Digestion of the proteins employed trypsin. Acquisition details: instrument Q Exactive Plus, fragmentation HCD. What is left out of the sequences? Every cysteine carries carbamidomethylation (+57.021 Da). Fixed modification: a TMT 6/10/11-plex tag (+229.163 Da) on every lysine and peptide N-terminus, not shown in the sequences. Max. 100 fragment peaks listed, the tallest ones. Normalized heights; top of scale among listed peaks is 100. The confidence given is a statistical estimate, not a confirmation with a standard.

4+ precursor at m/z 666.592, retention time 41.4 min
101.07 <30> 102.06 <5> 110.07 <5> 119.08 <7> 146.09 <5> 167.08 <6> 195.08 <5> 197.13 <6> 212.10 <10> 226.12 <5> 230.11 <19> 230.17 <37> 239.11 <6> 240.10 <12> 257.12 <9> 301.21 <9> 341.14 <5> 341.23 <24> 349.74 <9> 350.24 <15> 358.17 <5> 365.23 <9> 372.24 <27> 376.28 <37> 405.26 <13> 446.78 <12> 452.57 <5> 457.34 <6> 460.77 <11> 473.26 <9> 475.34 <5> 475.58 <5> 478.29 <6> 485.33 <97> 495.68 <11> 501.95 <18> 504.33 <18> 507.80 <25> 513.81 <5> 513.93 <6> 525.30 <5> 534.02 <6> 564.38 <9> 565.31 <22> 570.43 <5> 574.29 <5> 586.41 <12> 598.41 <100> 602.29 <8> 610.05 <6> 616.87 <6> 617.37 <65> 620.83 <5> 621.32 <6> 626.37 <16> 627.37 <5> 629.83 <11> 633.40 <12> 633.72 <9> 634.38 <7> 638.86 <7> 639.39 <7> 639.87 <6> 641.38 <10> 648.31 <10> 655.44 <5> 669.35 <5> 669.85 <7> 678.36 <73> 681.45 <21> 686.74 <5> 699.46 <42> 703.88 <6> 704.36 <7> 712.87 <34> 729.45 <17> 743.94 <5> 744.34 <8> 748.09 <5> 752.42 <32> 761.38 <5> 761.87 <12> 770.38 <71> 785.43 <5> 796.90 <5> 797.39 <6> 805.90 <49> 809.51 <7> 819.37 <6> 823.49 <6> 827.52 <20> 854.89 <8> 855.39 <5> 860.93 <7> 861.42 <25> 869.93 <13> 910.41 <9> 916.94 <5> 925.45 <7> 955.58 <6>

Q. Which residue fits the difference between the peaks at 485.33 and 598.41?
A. The separation is 113.08, consistent with leucine or isoleucine (L/I) at residue mass 113.08.

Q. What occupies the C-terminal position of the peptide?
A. K (lysine).

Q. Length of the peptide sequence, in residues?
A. It has 19 residues.

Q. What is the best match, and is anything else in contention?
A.
#1 AALLTQQADS[Phospho]PEDREPQQK (high, 99%)

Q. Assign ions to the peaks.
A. y1 (376.28); y2 (504.33); y4 (729.45); y4^2 (365.23); y6^2 (507.80); y7^2 (565.31); y8^2 (629.83); y9^2 (678.36); y9^3 (452.57); y10^2 (761.87); y11^2 (819.37); y12^2 (854.89); b1 (301.21); b2 (372.24); b3 (485.33); b4 (598.41); b5 (699.46); b6 (827.52); b7 (955.58); y8-H2O^2 (620.83); y8-NH3^2 (621.32); y9-H2O^2 (669.35); y9-NH3^2 (669.85); y10-H3PO4^2 (712.87); y11-H3PO4^2 (770.38); y12-H3PO4^2 (805.90); y13-H3PO4^2 (869.93); y13-NH3^2 (910.41); b5-H2O (681.45); b6-H2O (809.51); a3 (457.34); int(TQ-H2O) (212.10); int(PQ) (226.12); int(TQ) (230.11); int(QQ) (257.12); int(TQQ) (358.17); imm(Q) (101.07); imm(E) (102.06); intact tag (230.17)